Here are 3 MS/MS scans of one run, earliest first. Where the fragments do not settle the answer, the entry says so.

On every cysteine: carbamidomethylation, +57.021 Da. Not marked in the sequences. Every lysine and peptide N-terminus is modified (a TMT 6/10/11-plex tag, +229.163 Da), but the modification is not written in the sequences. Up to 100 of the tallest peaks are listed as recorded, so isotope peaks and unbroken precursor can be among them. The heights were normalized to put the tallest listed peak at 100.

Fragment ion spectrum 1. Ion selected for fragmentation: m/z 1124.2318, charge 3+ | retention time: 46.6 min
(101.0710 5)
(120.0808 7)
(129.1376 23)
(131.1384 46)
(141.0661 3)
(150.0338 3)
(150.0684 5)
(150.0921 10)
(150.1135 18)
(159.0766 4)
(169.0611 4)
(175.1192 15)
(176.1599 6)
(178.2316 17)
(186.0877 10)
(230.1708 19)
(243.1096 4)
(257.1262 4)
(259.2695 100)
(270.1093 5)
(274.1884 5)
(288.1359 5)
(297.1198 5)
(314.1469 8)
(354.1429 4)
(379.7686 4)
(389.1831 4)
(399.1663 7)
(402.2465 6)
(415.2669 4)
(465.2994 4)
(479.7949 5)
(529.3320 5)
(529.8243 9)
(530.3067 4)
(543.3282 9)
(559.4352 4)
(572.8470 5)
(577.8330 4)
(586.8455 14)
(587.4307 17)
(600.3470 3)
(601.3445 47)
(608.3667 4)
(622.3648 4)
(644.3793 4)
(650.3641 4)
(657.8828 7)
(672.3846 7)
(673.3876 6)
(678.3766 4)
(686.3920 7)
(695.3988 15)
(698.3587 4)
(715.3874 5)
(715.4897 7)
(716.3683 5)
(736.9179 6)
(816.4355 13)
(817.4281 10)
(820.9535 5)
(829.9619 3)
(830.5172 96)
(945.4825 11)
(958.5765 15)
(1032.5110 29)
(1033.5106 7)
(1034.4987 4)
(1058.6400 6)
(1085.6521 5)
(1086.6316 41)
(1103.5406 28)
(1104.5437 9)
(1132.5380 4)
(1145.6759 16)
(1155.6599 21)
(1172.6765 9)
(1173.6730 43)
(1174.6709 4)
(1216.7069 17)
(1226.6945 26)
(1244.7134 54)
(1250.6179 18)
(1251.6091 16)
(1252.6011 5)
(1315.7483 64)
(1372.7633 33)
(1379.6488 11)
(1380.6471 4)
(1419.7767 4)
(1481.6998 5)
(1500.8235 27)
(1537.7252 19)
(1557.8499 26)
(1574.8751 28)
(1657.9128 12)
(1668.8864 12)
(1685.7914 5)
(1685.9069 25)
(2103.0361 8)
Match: KQN[Deamidated]QQSAAGQGQFGTEFASETDAQQVR - leaning; else KQNQQSAAGQ[Deamidated]GQFGTEFASETDAQQVR - doubtful
Organism: Bacillus subtilis | Observed mass: 3369.674 Da
Labelled peaks (top candidate):
- b3, 830.52
- b8, 1315.75
- b7, 1244.71
- y5, 601.34
- reporter, 131.14
- b6, 1173.67
- b5, 1086.63
- b9, 1372.76
- b10, 1500.82
- b7-H2O, 1226.69
- b11, 1557.85
- b12, 1685.91
- reporter, 129.14
- b6-H2O, 1155.66
- tag ion, 230.17
- b1, 587.43
- a7, 1216.71
- a6, 1145.68
- b4, 958.58
- y1, 175.12
- b12-NH3, 1668.89
- a12, 1657.91
- y7, 817.43
- internal-GQ, 186.09
- b16-NH3, 2103.04
- internal-QGQ, 314.15
- b2, 715.49
- Imm-F, 120.08
- y3, 402.25
- a5, 1058.64
- y13, 1481.70
- y15, 1685.79
- y6, 716.37
- b4^2+, 479.79
- Imm-Q, 101.07
- y2, 274.19
- y4, 530.31
- y6-H2O, 698.36
- internal-QQ, 257.13
- a1, 559.44
- internal-GQG, 243.11
- b6 isotope, 1174.67
- internal-SA, 159.08
- b9-NH3^2+, 678.38
- internal-SA-H2O, 141.07

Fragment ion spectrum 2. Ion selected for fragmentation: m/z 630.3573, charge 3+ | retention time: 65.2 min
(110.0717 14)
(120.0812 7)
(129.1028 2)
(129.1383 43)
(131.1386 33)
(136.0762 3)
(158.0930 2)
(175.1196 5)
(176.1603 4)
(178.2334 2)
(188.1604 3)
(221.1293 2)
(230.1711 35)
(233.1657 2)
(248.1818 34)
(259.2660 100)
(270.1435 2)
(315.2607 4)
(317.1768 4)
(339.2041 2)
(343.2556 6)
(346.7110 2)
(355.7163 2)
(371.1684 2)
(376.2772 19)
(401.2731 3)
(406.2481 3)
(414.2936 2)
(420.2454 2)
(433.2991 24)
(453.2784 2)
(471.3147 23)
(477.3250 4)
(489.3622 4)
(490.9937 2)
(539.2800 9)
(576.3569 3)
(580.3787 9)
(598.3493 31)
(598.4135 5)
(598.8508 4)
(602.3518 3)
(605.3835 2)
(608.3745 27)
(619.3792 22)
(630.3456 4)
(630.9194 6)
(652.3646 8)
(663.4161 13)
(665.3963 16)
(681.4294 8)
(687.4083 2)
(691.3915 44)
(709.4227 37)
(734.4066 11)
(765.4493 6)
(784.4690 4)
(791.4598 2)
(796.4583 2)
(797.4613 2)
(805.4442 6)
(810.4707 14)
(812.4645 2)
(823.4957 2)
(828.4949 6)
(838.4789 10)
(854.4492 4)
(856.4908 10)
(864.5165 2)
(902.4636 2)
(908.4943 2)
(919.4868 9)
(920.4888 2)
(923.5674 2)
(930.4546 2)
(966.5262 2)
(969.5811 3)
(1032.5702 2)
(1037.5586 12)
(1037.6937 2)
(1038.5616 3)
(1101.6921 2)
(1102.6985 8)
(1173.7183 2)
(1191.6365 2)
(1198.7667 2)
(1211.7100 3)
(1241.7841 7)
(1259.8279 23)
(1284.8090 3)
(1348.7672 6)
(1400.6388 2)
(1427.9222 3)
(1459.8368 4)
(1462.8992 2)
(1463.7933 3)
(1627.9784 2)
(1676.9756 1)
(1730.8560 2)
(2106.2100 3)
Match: IQHTFINADWGK selected as M+1 - confident
Modified residues: only the fixed ones | Calculated mass: 1887.0409 Da | Organism: Bacillus subtilis | Observed mass: 1888.050 Da (M+1 peak) | Residues the ladder does not order: none
Labelled peaks:
- reporter, 129.14
- b4, 709.42
- tag ion, 230.17
- reporter, 131.14
- b3, 608.37
- y2, 433.30
- b2, 471.31
- y3, 619.38
- y1, 376.28
- Imm-H, 110.07
- y4, 734.41
- b5, 856.49
- b5-H2O, 838.48
- y6, 919.49
- a3, 580.38
- a4, 681.43
- Imm-F, 120.08
- b1, 343.26
- a5, 828.49
- y5, 805.44
- a1, 315.26
- y3-NH3, 602.35
- b6, 969.58
- y7, 1032.57
- y6-NH3, 902.46
- y6 isotope, 920.49

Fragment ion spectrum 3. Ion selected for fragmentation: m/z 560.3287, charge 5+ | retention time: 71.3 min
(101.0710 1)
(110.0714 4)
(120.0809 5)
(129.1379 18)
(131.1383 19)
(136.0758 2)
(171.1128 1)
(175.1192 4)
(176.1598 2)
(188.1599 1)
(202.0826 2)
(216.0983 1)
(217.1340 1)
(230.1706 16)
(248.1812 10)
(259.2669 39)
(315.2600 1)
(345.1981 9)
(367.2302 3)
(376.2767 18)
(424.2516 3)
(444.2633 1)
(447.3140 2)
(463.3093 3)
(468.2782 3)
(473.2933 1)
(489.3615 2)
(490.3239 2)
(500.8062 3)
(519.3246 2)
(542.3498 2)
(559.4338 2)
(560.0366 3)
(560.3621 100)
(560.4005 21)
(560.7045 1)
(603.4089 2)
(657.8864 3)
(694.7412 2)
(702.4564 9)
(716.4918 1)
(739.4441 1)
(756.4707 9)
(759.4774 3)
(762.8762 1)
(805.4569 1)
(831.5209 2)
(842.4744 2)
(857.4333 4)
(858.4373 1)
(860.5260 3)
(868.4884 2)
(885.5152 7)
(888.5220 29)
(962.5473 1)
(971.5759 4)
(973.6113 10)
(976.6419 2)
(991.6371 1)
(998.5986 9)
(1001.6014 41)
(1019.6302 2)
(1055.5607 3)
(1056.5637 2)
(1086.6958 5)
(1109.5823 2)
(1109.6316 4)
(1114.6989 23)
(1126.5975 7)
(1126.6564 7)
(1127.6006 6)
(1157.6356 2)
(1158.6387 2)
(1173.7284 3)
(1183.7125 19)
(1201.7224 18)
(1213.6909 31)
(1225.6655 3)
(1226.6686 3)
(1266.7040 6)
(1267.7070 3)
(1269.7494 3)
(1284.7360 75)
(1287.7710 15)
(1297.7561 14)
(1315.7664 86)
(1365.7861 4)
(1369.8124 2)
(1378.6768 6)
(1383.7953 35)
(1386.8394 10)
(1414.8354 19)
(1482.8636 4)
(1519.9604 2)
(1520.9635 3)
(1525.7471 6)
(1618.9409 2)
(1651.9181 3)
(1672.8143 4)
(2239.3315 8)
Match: N[Deamidated]GKEIISNVVASQIESHKR - confident
Modified residues: deamidation on N1 | Calculated mass: 2796.6066 Da | Organism: Bacillus subtilis | Observed mass: 2796.607 Da | Residues the ladder does not order: G2-K3, S16-K18
Labelled peaks:
- b8, 1315.77
- y9, 1284.74
- b5, 1001.60
- y10, 1383.80
- y8, 1213.69
- b4, 888.52
- b6, 1114.70
- b9, 1414.84
- reporter, 131.14
- b7-H2O, 1183.71
- b7, 1201.72
- reporter, 129.14
- tag ion, 230.17
- a8, 1287.77
- b8-H2O, 1297.76
- a9, 1386.84
- a5, 973.61
- y4, 756.47
- b1, 345.20
- y6, 998.60
- y5, 885.52
- y7, 1126.66
- a6, 1086.70
- Imm-H, 110.07
- y7-NH3, 1109.63
- y1, 175.12
- y10-H2O, 1365.79
- y11, 1482.86
- b3, 759.48
- a4, 860.53
- a7, 1173.73
- y5-NH3, 868.49
- internal-SN, 202.08
- y13^2+, 842.47
- y4-NH3, 739.44
- internal-SQ, 216.10
- Imm-Q, 101.07
- internal-VA, 171.11

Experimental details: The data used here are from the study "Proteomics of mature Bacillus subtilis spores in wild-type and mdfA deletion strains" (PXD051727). The sample was taken from Bacillus subtilis PY79. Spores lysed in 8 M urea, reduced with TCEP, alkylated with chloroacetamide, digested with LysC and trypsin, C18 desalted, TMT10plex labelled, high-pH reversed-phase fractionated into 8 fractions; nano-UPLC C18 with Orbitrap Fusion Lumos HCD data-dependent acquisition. Conditions of this sample: strain: PY79; material: mature spores; extract: high pH reversed-phase peptide fraction; fraction: 7. Digestion of the proteins employed trypsin.